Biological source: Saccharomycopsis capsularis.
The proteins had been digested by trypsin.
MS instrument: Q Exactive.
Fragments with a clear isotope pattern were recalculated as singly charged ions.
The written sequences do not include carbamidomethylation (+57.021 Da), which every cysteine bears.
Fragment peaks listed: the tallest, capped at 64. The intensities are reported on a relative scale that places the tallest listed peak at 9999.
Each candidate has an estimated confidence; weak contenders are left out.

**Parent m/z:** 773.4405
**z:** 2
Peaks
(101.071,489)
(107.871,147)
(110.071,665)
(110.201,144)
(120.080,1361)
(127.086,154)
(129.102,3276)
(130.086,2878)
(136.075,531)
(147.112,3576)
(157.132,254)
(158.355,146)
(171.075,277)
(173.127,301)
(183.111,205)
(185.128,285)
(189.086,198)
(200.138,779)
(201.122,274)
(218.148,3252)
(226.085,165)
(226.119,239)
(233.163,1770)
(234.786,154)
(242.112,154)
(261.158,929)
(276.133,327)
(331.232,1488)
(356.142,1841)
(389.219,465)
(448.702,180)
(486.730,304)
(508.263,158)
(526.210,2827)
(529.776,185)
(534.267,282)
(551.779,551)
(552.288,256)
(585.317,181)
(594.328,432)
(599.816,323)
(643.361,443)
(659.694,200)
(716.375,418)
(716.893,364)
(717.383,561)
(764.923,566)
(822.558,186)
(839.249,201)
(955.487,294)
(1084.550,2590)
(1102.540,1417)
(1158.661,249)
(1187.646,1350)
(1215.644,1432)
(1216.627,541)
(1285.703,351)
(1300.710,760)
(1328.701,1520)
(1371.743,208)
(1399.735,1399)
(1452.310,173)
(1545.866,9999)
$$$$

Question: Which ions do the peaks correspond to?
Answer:
101.071  imm Q
120.080  imm F
129.102  y1-H2O
130.086  y1-NH3
147.112  y1
157.132  internal LA-CO
171.075  internal TS-H2O
185.128  internal LA
189.086  internal TS
200.138  y2-H2O
201.122  y2-NH3
218.148  y2
233.163  a2
261.158  b2
276.133  internal FQ
331.232  y3
389.219  b3
508.263  b9++
551.779  b10++
599.816  b11-NH3++
643.361  y12++
716.375  b6
716.893  y13++
764.923  precursor-NH3++
1084.550  b10-H2O
1102.540  b10
1187.646  a11
1215.644  b11
1285.703  y12
1545.866  precursor

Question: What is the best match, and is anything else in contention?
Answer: IFQGNRPTTSILAK
Assignment confidence: very high

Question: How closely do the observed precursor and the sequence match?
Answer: Theory gives m/z 773.4410; the error is then -0.7 ppm.

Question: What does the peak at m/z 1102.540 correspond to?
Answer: m/z 1102.540, ion b10, the first 10 residues (IFQGNRPTTS), charge 1+.

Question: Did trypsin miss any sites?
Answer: It has none.